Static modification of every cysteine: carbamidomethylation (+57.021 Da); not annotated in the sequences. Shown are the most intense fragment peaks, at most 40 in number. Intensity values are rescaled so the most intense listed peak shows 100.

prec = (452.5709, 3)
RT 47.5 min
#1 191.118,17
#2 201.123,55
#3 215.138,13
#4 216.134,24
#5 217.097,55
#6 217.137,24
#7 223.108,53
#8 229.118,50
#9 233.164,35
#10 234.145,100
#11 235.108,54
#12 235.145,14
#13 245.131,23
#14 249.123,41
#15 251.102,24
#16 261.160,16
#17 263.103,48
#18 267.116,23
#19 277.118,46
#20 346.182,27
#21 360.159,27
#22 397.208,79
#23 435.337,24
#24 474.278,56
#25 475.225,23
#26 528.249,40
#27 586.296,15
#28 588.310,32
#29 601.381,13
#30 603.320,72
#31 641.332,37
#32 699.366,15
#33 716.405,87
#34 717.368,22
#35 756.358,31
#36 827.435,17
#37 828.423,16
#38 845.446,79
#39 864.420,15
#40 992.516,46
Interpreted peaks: 474.278 -> y4 | 603.320 -> y5 | 716.405 -> y6 | 845.446 -> y7 | 992.516 -> y8 | 251.102 -> b2 | 586.296 -> y5-NH3 | 827.435 -> y7-H2O | 828.423 -> y7-NH3 | 588.310 -> y10-NH3++ | 864.420 -> b7-H2O | 223.108 -> a2
Suggested sequence: YSLFELENGRK
Certainty: 99%
Mods: none
Chemical formula: C61H94N16O19
Calculated monoisotopic mass: 1354.6881 Da
Mass error: +2.0 ppm
Intensity explained: 34%
Bond coverage: 6 of 10
Neutral mass: 1354.691 Da
Stretches of unproven order: Y1-S2, N8-K11
Another precursor seems to contribute: FDLMYSK, charge 2, m/z 452.22; its peaks: 234.145 -> y2 | 263.103 -> b2 | 397.208 -> y3 | 528.249 -> y4 | 641.332 -> y5 | 756.358 -> y6

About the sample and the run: Proteolytic enzyme: trypsin. The measurements used Q Exactive as the mass spectrometer and HCD for fragmentation.